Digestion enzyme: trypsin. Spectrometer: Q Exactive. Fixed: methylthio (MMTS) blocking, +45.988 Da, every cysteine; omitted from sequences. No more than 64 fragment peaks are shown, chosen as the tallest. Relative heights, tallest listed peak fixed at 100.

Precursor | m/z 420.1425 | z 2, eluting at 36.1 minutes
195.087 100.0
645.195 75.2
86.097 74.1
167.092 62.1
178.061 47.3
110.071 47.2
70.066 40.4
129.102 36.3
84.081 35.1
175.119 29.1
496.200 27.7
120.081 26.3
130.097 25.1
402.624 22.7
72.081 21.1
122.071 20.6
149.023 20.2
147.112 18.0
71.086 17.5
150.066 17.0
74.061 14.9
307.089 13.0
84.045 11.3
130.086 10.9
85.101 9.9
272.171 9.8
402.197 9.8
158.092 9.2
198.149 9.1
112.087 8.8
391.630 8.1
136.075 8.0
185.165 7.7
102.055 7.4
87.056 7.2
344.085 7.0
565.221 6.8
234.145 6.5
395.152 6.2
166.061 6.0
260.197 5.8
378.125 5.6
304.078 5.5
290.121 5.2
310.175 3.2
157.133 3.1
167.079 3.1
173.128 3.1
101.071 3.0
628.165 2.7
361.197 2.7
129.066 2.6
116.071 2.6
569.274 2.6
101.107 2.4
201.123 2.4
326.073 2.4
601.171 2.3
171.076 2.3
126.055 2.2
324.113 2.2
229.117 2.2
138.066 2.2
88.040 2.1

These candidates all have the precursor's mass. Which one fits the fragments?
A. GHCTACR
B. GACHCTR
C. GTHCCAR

Which one? A, GHCTACR. How many b and y ions does each candidate match? 8 for A, 3 for B and 3 for C.

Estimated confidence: 0.99
Fragment annotation: y1 (175.119) | y2 (324.113) | y3 (395.152) | y4 (496.200) | y5 (645.195) | y6(2+) (391.630) | b2 (195.087) | b3 (344.085) | y1-NH3 (158.092) | y2-NH3 (307.089) | y3-NH3 (378.125) | y5-NH3 (628.165) | b3-H2O (326.073) | a2 (167.092) | immonium T (74.061) | immonium H (110.071) | immonium R-NH3 (112.087)